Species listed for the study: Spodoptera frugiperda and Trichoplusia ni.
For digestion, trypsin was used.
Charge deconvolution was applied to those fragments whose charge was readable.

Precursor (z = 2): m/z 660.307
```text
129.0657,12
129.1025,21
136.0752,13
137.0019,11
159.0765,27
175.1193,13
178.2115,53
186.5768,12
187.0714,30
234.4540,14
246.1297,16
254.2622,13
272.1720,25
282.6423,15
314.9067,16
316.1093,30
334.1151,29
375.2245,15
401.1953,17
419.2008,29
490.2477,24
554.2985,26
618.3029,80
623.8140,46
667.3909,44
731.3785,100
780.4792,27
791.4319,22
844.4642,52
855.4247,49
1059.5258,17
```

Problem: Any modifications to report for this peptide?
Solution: Yes, record carbamidomethylation on C4 and oxidation on M8.

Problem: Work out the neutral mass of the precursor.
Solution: The neutral mass is 1318.599 Da, from (m/z − 1.00728) × 2.

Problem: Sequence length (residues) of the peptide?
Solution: Its length is 11 residues.

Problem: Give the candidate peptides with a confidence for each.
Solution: {"GEEC(cam)LLQM(ox)APR": "99%"}

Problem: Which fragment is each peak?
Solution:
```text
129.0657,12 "n/a"
129.1025,21 "n/a"
136.0752,13 "n/a"
137.0019,11 "n/a"
159.0765,27 "a2+"
175.1193,13 "y1+"
178.2115,53 "n/a"
186.5768,12 "n/a"
187.0714,30 "b2+"
234.4540,14 "n/a"
246.1297,16 "n/a"
254.2622,13 "n/a"
272.1720,25 "y2+"
282.6423,15 "n/a"
314.9067,16 "n/a"
316.1093,30 "b3+"
334.1151,29 "n/a"
375.2245,15 "n/a"
401.1953,17 "n/a"
419.2008,29 "n/a"
490.2477,24 "y4+"
554.2985,26 "n/a"
618.3029,80 "y5+"
623.8140,46 "n/a"
667.3909,44 "y6-CH4SO+"
731.3785,100 "y6+"
780.4792,27 "n/a"
791.4319,22 "n/a"
844.4642,52 "y7+"
855.4247,49 "n/a"
1059.5258,17 "n/a"
```

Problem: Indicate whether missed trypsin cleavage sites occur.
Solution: None present.

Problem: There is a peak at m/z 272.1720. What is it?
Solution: The identity of the m/z 272.1720 peak is y2+: the last 2 residues (PR), charge 1+.

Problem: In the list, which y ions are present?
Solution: y1, y2, y4, y5, y6 and y7.

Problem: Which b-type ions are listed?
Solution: b2 and b3.